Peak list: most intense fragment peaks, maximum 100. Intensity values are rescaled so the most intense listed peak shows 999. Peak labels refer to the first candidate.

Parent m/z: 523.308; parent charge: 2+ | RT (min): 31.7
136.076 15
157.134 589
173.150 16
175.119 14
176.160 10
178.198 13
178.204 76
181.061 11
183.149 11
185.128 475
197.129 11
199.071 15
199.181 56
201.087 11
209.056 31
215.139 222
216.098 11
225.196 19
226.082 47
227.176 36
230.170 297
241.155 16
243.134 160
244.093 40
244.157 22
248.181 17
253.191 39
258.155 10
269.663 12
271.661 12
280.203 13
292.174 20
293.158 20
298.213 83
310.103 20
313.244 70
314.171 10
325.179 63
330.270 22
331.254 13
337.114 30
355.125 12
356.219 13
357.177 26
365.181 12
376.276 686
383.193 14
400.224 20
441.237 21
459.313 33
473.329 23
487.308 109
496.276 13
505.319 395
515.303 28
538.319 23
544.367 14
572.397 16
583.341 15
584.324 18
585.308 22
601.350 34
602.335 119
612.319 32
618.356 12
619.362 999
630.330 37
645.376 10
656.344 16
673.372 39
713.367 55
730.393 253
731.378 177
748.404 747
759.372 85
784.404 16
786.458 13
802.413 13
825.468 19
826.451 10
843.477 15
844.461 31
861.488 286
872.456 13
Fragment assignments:
376.276	y1 +K(+229.16)
505.319	y2 +E
619.362	y3 +N
748.404	y4 +E
861.488	y5 +L
185.128	b2 +AL
298.213	b3 +L
487.308	y2-H2O
601.350	y3-H2O
602.335	y3-NH3
730.393	y4-H2O
731.378	y4-NH3
843.477	y5-H2O
844.461	y5-NH3
280.203	b3-H2O
157.134	a2
199.181	internal LL-CO
215.139	internal LE-CO
216.098	internal EN-CO
226.082	internal EN-H2O
227.176	internal LL
243.134	internal LE
244.093	internal EN
356.219	internal LLE
357.177	internal LEN
230.170	intact tag
Proposed sequence: ALLENEK(+229.16)
Confidence: 98%
Runners-up: -
Calculated mass: 1044.6018 Da
Explained intensity: 82%
Cleavages seen: 5 of 6
From protein: Moesin (Msn, P26041)
Residues: 321-327
Species: Mus musculus
Residues whose order the peaks leave open: A1-L2

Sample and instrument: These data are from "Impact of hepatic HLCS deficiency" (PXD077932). Sample origin: Mus musculus. Liver lysed in 8 M urea/TEAB, digested with LysC and trypsin, TMT 10-plex labelled, basic pH reverse-phase fractionation into 24 fractions, each run 2 h on Easy nLC 1200 with Orbitrap Fusion Lumos, HCD MS2. Experimental condition: run type: fraction series; material: liver; genotype: Hlcs floxed; time: 24 h fasted; tmt mix: eGFP-injected control and iCre-injected Hlcs liver knockout; fraction: 10. Digestion was done with trypsin. For these measurements the instrument was Orbitrap Fusion Lumos and fragmentation was done by HCD.